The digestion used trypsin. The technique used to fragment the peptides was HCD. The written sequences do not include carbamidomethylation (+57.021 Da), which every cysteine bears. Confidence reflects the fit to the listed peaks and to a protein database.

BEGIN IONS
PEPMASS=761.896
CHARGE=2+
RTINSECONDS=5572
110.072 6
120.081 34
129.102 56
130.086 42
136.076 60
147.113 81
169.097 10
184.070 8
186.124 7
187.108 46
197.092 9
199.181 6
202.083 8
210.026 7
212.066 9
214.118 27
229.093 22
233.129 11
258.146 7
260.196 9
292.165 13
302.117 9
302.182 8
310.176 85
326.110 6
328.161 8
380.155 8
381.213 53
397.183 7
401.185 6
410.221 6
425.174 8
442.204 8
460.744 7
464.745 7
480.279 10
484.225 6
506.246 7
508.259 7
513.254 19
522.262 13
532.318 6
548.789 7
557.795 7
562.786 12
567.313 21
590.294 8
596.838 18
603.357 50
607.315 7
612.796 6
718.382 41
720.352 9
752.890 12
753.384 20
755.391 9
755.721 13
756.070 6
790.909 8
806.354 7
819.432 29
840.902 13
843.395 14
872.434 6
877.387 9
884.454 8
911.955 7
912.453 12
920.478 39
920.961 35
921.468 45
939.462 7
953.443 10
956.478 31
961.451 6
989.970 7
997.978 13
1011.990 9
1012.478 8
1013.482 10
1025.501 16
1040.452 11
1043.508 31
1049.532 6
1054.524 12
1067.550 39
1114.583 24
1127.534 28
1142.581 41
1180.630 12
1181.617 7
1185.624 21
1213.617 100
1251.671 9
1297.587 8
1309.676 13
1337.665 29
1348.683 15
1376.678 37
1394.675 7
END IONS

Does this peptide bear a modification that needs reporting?
Modifications to report: none.

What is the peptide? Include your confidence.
{"SNEERNLLSVAYK": "99%"}

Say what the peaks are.
1213.617 b11, 310.176 y2, 147.113 y1, 136.076 immonium Y, 129.102 y1-H2O, 381.213 y3, 187.108 int SV, 130.086 y1-NH3, 1142.581 b10, 718.382 y12++, 1376.678 b12, 956.478 b8, 1043.508 b9, 1114.583 a10, 1185.624 a11, 567.313 y5, 753.384 precursor-NH3++, 513.254 b9-H2O++, 596.838 y10++, 1025.501 b9-H2O, 1348.683 a12, 843.395 b7, 522.262 b9++, 292.165 y2-H2O, 752.890 precursor-H2O++, 562.786 b10-H2O++, 480.279 y4, 169.097 int SV-H2O, 184.070 b2-H2O, 202.083 b2, 607.315 b11++, 258.146 int SVA, 532.318 y9++

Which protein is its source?
14-3-3 protein gamma (YWHAG, P61981), residues 38 to 50 (not unique: other genes encoding it, 3).